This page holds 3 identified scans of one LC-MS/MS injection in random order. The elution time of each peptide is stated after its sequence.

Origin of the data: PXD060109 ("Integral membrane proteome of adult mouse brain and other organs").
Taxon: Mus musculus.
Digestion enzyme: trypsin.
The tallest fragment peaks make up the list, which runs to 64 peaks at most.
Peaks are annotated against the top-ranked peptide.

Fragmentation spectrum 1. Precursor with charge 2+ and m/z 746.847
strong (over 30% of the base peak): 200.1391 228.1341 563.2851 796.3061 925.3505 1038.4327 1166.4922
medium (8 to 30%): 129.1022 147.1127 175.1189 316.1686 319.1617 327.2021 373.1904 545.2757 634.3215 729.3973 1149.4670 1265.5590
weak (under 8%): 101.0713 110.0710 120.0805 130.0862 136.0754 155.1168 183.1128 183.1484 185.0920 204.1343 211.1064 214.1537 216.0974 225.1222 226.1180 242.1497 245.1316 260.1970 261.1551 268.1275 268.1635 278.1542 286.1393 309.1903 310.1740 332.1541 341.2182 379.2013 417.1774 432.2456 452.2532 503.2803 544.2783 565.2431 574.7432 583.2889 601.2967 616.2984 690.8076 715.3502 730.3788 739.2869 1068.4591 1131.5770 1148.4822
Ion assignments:
Imm-Q 101.0713
y1 175.1189
a2 200.1391
b2-NH3 211.1064
internal-QL-CO 214.1537
b2 228.1341
internal-QL 242.1497
b3-H2O 309.1903
b3-NH3 310.1740
b3 327.2021
internal-LVQ 341.2182
y4 565.2431
y9-H2O^2 574.7432
y5 739.2869
y6 796.3061
y7 925.3505
y8 1038.4327
y9-H2O 1148.4822
y9-NH3 1149.4670
y9 1166.4922
y10 1265.5590
Candidates:
1. NLVQLEGC(pam)C(cam)TER (strong)
RT (min): 70.4

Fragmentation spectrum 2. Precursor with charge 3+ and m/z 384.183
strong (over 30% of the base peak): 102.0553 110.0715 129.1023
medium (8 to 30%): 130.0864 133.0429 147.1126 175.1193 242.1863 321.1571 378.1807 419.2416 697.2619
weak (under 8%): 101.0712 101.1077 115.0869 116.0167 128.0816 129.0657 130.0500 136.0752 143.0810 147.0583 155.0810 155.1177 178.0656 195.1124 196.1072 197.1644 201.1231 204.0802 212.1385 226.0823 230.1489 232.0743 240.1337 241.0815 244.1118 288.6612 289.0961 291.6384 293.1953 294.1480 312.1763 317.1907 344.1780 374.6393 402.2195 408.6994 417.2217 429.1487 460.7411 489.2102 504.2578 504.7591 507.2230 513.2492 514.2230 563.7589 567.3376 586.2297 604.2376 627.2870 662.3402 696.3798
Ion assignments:
Imm-Q 101.0712
a1 101.1077
Imm-E 102.0553
y1-H2O 129.1023
y1-NH3 130.0864
Imm-C(cam) 133.0429
y1 147.1126
b2 242.1863
y2 321.1571
y3 378.1807
b3 402.2195
y4-H2O 489.2102
y4 507.2230
b4-NH3 513.2492
y5-NH3 604.2376
b5-NH3 627.2870
Candidates:
1. KLC(cam)QNEGC(pam)K (strong)
RT (min): 15.0

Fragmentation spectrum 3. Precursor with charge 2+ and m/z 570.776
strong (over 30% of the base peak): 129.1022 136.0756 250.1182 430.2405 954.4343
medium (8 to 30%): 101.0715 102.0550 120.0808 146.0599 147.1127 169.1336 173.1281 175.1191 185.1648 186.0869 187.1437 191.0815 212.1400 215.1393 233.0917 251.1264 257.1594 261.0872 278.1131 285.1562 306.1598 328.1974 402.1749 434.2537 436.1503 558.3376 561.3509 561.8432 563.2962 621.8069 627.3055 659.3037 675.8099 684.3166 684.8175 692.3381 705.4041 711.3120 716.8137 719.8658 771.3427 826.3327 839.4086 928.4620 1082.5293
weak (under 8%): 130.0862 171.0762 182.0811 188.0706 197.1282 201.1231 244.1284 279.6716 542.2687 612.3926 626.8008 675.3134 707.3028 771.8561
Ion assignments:
a2 101.0715
Imm-F 120.0808
y1 175.1191
b3 186.0869
a4 257.1594
y5^2 279.6716
b4 285.1562
y4 430.2405
b5 436.1503
y5 558.3376
y6 705.4041
b7 711.3120
Candidates:
1. AGGVC(triox)FKPGTR (strong)
RT (min): 52.7